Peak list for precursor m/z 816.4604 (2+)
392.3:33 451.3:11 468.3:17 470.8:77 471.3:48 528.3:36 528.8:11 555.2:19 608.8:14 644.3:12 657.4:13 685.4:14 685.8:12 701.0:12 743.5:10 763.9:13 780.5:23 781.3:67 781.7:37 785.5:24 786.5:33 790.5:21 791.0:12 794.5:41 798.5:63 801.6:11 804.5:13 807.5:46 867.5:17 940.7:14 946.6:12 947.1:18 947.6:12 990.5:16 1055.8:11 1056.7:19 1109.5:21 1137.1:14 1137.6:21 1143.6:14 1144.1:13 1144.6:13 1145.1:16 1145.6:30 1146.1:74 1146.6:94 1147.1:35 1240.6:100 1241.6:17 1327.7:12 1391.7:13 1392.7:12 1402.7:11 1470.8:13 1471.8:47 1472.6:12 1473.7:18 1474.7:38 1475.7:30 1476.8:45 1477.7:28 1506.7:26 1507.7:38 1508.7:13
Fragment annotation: y6 at 657.4; y7 at 794.5; y10 at 1143.6; y11 at 1240.6; b1 at 392.3; y8^2 or b2-H2O at 471.3; p-H2O^2 at 807.5; y11 M+1 at 1241.6
Proposed sequence: [TMTpro]-SPTTFHQLALGR (probable)
Formula: C67[13C]7H119N19[15N]2O20
Calculated mass: 1630.9116 Da
Precursor error: -3.3 ppm
Share of listed intensity explained: 19%

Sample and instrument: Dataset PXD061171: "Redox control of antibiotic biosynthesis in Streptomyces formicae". The sample originates from Streptomyces formicae. Sample details: material: whole-cell biomass; medium: SFM agar; time: 5 days growth. Protease: trypsin. Instrument used: Orbitrap Eclipse. Fragmentation used: CID. Fragment m/z values are accurate only to about 0.5.